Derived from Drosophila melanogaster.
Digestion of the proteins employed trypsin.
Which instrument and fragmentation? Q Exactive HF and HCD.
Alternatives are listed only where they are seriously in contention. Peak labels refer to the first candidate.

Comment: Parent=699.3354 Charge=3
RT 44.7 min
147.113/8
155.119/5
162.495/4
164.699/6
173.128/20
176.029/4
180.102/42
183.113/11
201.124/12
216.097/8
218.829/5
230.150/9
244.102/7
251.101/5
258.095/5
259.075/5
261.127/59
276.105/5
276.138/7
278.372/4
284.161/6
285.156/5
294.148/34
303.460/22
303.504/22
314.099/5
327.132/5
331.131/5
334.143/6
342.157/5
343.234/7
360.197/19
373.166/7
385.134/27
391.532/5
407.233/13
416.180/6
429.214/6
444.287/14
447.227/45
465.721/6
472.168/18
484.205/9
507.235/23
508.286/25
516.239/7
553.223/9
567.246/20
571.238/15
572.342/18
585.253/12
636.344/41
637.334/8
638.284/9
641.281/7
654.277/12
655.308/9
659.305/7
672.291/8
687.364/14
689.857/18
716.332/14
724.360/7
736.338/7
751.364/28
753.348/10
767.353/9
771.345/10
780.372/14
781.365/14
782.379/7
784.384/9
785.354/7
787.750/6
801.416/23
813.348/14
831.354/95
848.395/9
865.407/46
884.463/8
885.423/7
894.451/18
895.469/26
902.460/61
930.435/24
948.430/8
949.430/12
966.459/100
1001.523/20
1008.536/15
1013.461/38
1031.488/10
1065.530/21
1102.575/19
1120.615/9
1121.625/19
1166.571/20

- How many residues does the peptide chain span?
  A total of 20 residues.

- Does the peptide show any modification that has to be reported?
  Yes, as follows: oxidation on M2 and oxidation on M19.

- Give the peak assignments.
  {"966.459": "y(9)", "831.354": "b(8)", "902.460": "y(9)-CH4SO", "261.127": "b(2)", "865.407": "y(8)", "447.227": "b(4)", "636.344": "y(6)", "1013.461": "b(10)-H2O", "294.148": "y(2)", "751.364": "y(7)", "385.134": "PDGD internal", "508.286": "y(4)", "930.435": "b(9)", "801.416": "y(8)-CH4SO", "1065.530": "y(10)", "1166.571": "y(11)", "1001.523": "y(10)-CH4SO", "173.128": "VT-CO internal", "360.197": "b(3)", "1102.575": "y(11)-CH4SO", "572.342": "y(6)-CH4SO", "687.364": "y(7)-CH4SO", "813.348": "b(8)-H2O", "716.332": "b(7)", "407.233": "y(3)", "201.124": "VT internal", "949.430": "y(9)-NH3", "585.253": "PDGDVT internal", "183.113": "VT-H2O internal", "1031.488": "b(10)", "848.395": "y(8)-NH3", "230.150": "y(2)-CH4SO", "484.205": "PDGDV internal", "948.430": "y(9)-H2O", "216.097": "TN internal", "147.113": "y(1)", "343.234": "y(3)-CH4SO", "659.305": "b(6)", "276.138": "y(2)-H2O", "334.143": "M[+15.9949]VS internal", "429.214": "b(4)-H2O", "284.161": "VSP internal"}

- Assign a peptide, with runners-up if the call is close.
  IM[+15.9949]VSPDGDVTVTNDGATIM[+15.9949]K (very high)

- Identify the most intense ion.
  The peak at m/z 966.459 comes from y(9), that is, the last 9 residues (TNDGATIMK), charge 1+.